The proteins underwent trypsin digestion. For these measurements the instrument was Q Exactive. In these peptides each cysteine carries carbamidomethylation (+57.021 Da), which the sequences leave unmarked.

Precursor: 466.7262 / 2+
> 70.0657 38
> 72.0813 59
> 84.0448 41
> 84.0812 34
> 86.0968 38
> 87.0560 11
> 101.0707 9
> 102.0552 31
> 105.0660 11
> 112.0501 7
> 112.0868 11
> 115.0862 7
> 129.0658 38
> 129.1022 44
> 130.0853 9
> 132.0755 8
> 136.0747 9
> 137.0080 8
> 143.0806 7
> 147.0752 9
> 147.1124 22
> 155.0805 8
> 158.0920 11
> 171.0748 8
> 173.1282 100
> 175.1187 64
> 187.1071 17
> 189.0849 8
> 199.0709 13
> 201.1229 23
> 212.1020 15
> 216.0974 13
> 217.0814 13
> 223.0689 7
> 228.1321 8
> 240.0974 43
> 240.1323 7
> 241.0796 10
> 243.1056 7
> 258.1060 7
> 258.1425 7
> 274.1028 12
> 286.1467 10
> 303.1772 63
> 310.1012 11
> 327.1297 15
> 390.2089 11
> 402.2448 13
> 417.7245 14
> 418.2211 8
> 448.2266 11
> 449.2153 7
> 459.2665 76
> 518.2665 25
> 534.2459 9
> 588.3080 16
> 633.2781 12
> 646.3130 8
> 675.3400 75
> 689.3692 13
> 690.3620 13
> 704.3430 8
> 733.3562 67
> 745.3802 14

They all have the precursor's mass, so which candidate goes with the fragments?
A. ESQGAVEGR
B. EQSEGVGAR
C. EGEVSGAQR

Choice B, EQSEGVGAR. Ion matches (b and y): 3 for A, 7 for B and 3 for C.

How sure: 0.99
Marked peaks:
ion	m/z
immonium V	72.08
immonium E-H2O	84.04
immonium Q	101.07
a1	102.06
immonium R-NH3	112.09
y1-NH3	158.09
y1	175.12
int. VGA	228.13
b2-H2O	240.10
b2-NH3	241.08
b2	258.11
int. SEG	274.10
y3-NH3	286.15
y3	303.18
b3-H2O	327.13
y4	402.24
y5	459.27
y6	588.31
y7	675.34